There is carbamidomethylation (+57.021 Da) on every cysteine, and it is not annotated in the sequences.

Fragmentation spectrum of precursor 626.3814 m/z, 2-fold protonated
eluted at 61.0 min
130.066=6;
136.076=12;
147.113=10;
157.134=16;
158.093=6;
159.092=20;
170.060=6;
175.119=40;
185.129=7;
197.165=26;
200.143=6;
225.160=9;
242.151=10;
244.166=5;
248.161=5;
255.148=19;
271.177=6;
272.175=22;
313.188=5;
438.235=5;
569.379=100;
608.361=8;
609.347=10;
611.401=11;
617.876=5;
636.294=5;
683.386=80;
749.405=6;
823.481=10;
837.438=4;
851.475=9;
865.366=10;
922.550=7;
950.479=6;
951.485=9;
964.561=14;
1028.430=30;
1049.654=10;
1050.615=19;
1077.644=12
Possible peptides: {"ALGAVRDPALLR": "very strong, 99%"}
Theoretical neutral mass: 1250.7459 Da; Mass error: +1.9 ppm; Explained intensity: 58%; Backbone bonds with an ion: 7 of 11; From protein: Aminopeptidase (101743240, I3VR81); Position in protein: 814-825; Taxon: Bombyx mori; Residues whose order the peaks leave open: A1-L2, V5-D7, P8-A9
Interpreted peaks: y1 175.12; y5 569.38; b2 185.13; b3 242.15; b4 313.19; b7 683.39; b9 851.48; b10 964.56; b11 1077.64; y1-NH3 158.09; y2-NH3 271.18; y7-NH3 823.48; y8-NH3 922.55; y10-NH3 1050.62; a2 157.13; a11 1049.65

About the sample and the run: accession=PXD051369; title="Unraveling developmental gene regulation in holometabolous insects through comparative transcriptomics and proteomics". Taxon: Bombyx mori. Sample conditions: material: whole animal; time: pupa, day 3 post-pupation; stage: pupa. Digest: trypsin. Note that the data were acquired on Orbitrap Exploris 480 with HCD fragmentation.